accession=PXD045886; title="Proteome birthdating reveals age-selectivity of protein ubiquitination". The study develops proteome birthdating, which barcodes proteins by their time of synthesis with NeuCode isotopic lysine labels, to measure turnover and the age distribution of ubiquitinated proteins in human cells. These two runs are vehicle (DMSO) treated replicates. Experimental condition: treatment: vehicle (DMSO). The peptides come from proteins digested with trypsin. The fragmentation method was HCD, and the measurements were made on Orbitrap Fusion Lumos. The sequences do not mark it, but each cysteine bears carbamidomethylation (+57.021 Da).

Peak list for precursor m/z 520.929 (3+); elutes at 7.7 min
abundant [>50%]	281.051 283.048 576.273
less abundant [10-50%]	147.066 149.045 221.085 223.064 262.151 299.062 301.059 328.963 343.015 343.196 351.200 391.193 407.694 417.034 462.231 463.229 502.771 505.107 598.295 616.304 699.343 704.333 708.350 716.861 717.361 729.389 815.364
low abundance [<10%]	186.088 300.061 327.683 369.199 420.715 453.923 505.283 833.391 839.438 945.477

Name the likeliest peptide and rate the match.
1. GAGSK[GG]TLQQNAESR, 0.99

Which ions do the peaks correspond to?
186.088 = b3 | 262.151 = y2 | 343.196 = internal-TLQ | 391.193 = y3 | 407.694 = y7-H2O^2 | 420.715 = b8-NH3^2 | 462.231 = y4 | 576.273 = y5 | 598.295 = b6-H2O | 616.304 = b6 | 704.333 = y6 | 708.350 = y12-NH3^2 | 716.861 = y12^2 | 717.361 = y12^2 M+1 | 729.389 = b7 | 815.364 = y7-NH3 | 839.438 = b8-H2O | 945.477 = y8

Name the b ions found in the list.
b3, b6 and b7.